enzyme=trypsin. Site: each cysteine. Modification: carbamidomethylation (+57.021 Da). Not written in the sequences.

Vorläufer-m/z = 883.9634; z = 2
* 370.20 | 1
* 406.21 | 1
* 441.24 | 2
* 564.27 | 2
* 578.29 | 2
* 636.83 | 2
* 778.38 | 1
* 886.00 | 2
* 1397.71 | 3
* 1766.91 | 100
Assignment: AGAAVAHEAALQISAMGAK - 60%; something else - 40%
Precursor neutral mass: 1765.912 Da
Fragment assignments: {"b5": 370.20, "y4": 406.21, "b6": 441.24, "y6": 564.27, "b7": 578.29, "b14-H2O 2+": 636.83, "b9": 778.38, "y14": 1397.71, "p": 1766.91}